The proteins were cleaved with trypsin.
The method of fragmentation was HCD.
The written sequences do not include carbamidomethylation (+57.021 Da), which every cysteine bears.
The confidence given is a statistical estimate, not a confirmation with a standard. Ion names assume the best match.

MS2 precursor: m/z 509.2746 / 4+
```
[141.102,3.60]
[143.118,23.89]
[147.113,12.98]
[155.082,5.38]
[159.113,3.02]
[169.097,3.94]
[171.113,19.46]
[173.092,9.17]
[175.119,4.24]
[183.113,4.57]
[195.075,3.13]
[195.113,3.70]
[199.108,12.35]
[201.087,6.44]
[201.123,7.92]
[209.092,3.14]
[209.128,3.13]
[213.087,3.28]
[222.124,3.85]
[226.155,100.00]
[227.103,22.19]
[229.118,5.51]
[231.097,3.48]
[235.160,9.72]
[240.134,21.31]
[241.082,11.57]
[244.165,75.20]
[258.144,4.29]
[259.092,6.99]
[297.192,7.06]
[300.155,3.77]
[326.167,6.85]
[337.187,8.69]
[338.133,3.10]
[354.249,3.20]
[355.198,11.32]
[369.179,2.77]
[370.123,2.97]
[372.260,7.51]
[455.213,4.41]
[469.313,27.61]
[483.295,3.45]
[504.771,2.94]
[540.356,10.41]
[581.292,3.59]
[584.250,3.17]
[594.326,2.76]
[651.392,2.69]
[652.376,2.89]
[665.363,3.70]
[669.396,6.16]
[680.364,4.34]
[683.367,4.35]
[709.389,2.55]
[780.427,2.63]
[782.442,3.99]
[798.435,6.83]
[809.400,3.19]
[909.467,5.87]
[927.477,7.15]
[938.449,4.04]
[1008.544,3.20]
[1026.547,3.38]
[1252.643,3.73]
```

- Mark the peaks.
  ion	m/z
y1	147.11
y2	244.17
y3	372.26
y4	469.31
y4^2	235.16
y5	540.36
y6	669.40
y7	798.44
y8	927.48
y9	1026.55
y11	1252.64
b2	171.11
b3	300.16
b7	782.44
b9	1008.54
b9^2	504.77
y2-18	226.16
y3-18	354.25
y7-18	780.43
y8-18	909.47
a2	143.12
AP-28 internal	141.10
AP internal	169.10
AE-28 internal	173.09
EP-28 internal	199.11
AE internal	201.09
EV-28 internal	201.12
EP-18 internal	209.09
EP internal	227.10
EV internal	229.12
EE-28 internal	231.10
EK-18 internal	240.13
EE-18 internal	241.08
EK internal	258.14
EE internal	259.09
APK internal	297.19
EKP-18 internal	337.19
EKP internal	355.20
EPEV internal	455.21
EKPK internal	483.30
PKEPE internal	581.29
PKEPEV internal	680.36

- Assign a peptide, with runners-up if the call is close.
  VAEKPKEPEVEEEAPKPK 99%